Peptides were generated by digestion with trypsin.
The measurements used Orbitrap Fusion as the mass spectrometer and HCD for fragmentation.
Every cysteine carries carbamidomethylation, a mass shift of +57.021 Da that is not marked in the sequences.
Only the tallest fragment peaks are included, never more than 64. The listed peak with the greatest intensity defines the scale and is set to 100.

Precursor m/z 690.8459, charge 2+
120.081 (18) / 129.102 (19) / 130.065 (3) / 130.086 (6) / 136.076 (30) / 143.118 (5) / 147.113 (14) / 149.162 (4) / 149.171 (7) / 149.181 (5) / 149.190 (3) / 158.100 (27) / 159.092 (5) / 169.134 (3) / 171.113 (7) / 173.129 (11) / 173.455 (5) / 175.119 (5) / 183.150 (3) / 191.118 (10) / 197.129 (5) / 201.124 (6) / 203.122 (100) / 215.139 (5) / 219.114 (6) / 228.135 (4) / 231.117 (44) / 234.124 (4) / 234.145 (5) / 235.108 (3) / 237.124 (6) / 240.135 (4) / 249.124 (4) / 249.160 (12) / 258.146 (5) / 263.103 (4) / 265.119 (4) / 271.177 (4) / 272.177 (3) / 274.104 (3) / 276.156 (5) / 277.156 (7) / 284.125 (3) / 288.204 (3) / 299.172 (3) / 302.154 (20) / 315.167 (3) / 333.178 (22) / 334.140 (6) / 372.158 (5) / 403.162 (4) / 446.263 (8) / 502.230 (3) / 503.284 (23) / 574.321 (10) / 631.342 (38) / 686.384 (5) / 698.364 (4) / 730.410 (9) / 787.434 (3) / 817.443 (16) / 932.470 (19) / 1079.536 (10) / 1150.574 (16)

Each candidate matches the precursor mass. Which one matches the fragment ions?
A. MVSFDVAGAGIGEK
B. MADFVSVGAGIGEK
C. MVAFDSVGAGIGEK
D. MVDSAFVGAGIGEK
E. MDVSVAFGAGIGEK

C, i.e. MVAFDSVGAGIGEK. Matched b and y ions per candidate: 9 for A, 9 for B, 14 for C, 10 for D and 7 for E.

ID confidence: 99%
Peak annotations: immonium F at 120.081 | y1-H2O at 129.102 | y1-NH3 at 130.086 | internal-VA-CO at 143.118 | y1 at 147.113 | internal-VA at 171.113 | internal-AF-CO at 191.118 | a2 at 203.122 | internal-AF at 219.114 | internal-VGA at 228.135 | b2 at 231.117 | internal-FD-CO at 235.108 | y2-H2O at 258.146 | internal-FD at 263.103 | y2 at 276.156 | internal-GAGI at 299.172 | b3 at 302.154 | y3-H2O at 315.167 | y3 at 333.178 | internal-AFD at 334.140 | y4 at 446.263 | y5 at 503.284 | y6 at 574.321 | y7 at 631.342 | y8 at 730.410 | y9 at 817.443 | y10 at 932.470 | y11 at 1079.536 | y12 at 1150.574